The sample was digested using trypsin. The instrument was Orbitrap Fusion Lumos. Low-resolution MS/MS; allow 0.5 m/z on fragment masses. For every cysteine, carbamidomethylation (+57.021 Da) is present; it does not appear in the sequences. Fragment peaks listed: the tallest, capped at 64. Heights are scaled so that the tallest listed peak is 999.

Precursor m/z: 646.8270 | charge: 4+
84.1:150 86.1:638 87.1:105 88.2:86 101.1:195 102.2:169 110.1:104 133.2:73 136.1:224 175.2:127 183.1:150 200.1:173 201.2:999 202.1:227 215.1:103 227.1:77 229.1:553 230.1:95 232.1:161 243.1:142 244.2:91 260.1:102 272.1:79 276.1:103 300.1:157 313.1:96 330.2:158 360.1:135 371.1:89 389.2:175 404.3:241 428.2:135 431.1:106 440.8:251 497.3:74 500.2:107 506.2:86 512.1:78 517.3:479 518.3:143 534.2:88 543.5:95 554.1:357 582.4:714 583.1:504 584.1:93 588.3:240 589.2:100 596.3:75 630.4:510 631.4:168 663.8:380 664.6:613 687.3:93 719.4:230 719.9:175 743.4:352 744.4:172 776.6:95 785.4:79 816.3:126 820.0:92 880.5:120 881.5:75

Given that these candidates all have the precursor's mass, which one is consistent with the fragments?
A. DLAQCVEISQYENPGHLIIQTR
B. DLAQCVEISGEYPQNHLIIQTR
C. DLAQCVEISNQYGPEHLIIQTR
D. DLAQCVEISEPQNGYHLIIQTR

C, which is DLAQCVEISNQYGPEHLIIQTR. Counting the matched b and y ions gives 19 for A, 18 for B, 21 for C and 18 for D.

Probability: 99%
Annotation:
y1	175.2
y2	276.1
y3	404.3
y4	517.3
y5	630.4
y6	743.4
y7	880.5
y7 2+	440.8
y9 2+	554.1
y10 2+	582.4
y11 2+	663.8
y13 2+	785.4
b2	229.1
b3	300.1
b4	428.2
b5	588.3
b6	687.3
b7	816.3
y4-NH3	500.2
a2	201.2
a3	272.1
Imm-L/I	86.1
Imm-H	110.1
Imm-Y	136.1
y4 13C	518.3
b5 13C	589.2
y5 13C	631.4
y6 13C	744.4
y7 13C	881.5